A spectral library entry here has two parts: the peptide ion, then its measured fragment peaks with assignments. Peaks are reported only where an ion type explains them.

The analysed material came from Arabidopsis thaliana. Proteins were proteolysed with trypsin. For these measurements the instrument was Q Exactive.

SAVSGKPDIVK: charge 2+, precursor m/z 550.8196
954.524|99 [b10]
942.562|241 [y9]
855.457|154 [b9]
843.492|1000 [y8]
756.462|307 [y7]
699.441|57 [y6]
571.345|375 [y5]
541.811|71 [precursor-H2O 2+]
507.305|111 [y10 2+]
471.784|493 [y9 2+]
425.239|77 [internal PDIV]
422.250|348 [y8 2+]
378.735|35 [y7 2+]
359.265|88 [y3]
345.177|62 [b4]
326.170|79 [internal PDI]
273.155|59 [internal SGK]
258.144|159 [b3]
246.181|111 [y2]
213.087|32 [internal PD]
186.123|43 [internal GK]
159.077|224 [b2]
147.113|223 [y1]
Match confidence: 99%

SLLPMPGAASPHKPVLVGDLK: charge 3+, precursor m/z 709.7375
1585.914|31 [y16]
1289.757|27 [y12]
1202.732|72 [y11]
968.624|16 [y9]
964.043|63 [y19 2+]
907.503|644 [y18 2+]
898.500|34 [y18-H2O 2+]
858.978|115 [y17 2+]
840.520|114 [y8]
793.457|1000 [y16 2+]
784.452|44 [y16-H2O 2+]
744.933|45 [y15 2+]
733.404|79 [b15-H2O 2+]
716.414|21 [y14 2+]
605.337|26 [y18 3+]
531.307|18 [y5]
432.244|31 [y4]
411.262|17 [b4]
384.188|23 [internal PGAAS]
363.212|15 [internal PHK]
314.208|34 [b3]
297.155|16 [internal PGAA]
260.198|58 [y2]
229.102|53 [internal PM]
211.144|16 [internal LP]
201.120|291 [b2]
173.128|193 [a2]
147.112|24 [y1]
Match confidence: 99%